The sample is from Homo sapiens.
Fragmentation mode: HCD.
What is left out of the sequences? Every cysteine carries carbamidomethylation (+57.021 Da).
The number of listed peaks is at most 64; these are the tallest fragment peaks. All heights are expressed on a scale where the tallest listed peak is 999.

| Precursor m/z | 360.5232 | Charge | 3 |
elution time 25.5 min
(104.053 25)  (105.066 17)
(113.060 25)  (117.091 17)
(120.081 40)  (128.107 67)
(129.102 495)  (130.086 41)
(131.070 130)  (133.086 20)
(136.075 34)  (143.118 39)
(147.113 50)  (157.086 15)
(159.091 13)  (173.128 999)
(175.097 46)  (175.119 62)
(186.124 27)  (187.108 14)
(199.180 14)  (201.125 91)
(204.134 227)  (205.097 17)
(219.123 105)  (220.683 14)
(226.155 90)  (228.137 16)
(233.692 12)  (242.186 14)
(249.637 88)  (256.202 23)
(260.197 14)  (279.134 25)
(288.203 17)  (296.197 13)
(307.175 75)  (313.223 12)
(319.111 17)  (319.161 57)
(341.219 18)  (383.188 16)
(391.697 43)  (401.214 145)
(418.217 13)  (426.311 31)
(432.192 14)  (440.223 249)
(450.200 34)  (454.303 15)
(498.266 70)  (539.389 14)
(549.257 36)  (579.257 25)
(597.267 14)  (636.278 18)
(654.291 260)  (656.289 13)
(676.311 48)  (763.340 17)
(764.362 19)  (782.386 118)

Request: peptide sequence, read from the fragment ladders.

Neutral mass 1078.548 Da (precursor m/z 360.5232, 3+).

Beginning at water plus a proton (19.018), read the y ions from the C-terminus:
y1 147.113: +128.095 = K
y2 204.134: +57.021 = G
y3 319.161: +115.027 = D
y4 450.200: +131.039 = M
y5 597.267: +147.067 = F
y6 654.291: +57.024 = G
y7 782.386: +128.095 = K
Beyond the last y ion, up to the whole peptide (MH+): 297.17 = an unread stretch

That gives [gap 297.17]KGFMDGK; these steps do not settle the rest.

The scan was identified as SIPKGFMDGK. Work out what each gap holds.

The gap of 297.17 is SIP, calculated 297.169.
Calculated mass 1078.548 Da; observed 1078.548 Da.

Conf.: 0.99
What each peak is: 147.113 -> y(1), 204.134 -> y(2), 319.161 -> y(3), 450.200 -> y(4), 597.267 -> y(5), 654.291 -> y(6), 782.386 -> y(7), 391.697 -> y(7)++, 440.223 -> y(8)++, 201.125 -> b(2), 129.102 -> y(1)-H2O, 130.086 -> y(1)-NH3, 186.124 -> y(2)-H2O, 187.108 -> y(2)-NH3, 432.192 -> y(4)-H2O, 579.257 -> y(5)-H2O, 636.278 -> y(6)-H2O, 173.128 -> a(2), 205.097 -> int. GF, 226.155 -> int. PK, 676.311 -> int. PKGFMD, 104.053 -> imm(M), 120.081 -> imm(F)